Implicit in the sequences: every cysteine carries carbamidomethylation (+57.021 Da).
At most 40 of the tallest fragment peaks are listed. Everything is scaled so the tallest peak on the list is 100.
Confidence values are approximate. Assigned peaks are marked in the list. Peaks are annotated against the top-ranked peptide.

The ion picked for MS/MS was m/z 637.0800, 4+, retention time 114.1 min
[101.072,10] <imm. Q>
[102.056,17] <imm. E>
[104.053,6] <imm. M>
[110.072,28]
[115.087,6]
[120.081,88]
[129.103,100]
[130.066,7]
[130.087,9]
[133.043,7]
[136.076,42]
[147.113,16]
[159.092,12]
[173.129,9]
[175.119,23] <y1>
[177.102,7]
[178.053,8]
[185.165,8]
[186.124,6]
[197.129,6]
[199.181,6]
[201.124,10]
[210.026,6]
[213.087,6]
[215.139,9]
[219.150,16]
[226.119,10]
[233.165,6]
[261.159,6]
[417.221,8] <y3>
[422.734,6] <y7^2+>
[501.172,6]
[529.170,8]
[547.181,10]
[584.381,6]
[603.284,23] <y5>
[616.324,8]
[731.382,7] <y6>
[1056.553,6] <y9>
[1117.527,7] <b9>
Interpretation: RISEMEEELKMLPDLKADNQR
Match probability: 90%
Molecular formula: C106H181N31O37S2 | Error: +9.1 ppm | Share of listed intensity explained: 19% | Bond coverage: 7 of 20

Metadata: This sample is of Homo sapiens origin. Experimental condition: material: peripheral blood mononuclear cells; treatment: inflammatory stimulation plus dexamethasone; extract: nuclear proteins; method: Q Exactive LC-MS/MS. Cleavage enzyme: trypsin. Fragmentation was carried out by HCD.